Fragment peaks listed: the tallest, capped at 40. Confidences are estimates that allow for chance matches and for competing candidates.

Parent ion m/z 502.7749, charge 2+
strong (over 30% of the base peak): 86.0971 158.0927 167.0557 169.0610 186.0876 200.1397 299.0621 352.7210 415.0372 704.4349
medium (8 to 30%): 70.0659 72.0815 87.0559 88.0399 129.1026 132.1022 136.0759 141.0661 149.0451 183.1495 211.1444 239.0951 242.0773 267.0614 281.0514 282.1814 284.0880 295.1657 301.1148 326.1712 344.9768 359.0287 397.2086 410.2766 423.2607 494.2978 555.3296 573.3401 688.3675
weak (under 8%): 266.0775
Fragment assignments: b2 = 186.0876, a2 = 158.0927, y6 = 704.4349, internal-AK = 200.1397, b2-NH3 = 169.0610, Imm-L/I = 86.0971, y6(2+) = 352.7210, internal-PIA = 282.1814, y3 = 423.2607, internal-PIAK = 410.2766, b3 = 301.1148, Imm-D = 88.0399, y4 = 494.2978, internal-PIAKY = 573.3401, y1 = 132.1022, b3-NH3 = 284.0880, internal-PI-CO = 183.1495, Imm-Y = 136.0759, internal-PI = 211.1444, y2 = 295.1657, internal-ADPI = 397.2086, a1 = 87.0559, internal-DPI = 326.1712, Imm-P = 70.0659
Candidate: NADPIAKYL
Confidence: 0.99
Next best: none
Elemental formula: C46H73N11O14
Calculated mass: 1003.5338 Da
Precursor mass error: +1.4 ppm
Cleavages seen: 6 of 8
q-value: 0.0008
Protein match: Schlafen family member 11 (SLFN11, Q7Z7L1)
Precursor neutral mass: 1003.535 Da
Residues whose order the peaks leave open: N1-A2, P4-I5

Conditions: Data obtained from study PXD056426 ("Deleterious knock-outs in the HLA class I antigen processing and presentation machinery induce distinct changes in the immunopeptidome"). Origin (species): Homo sapiens. Sample details: strain: HAP1; material: cultured cells; extract: HLA class I immunopeptides (W6/32 immunoprecipitation). Enzyme field: none; sample not digested. Which instrument and fragmentation? Q Exactive HF and HCD.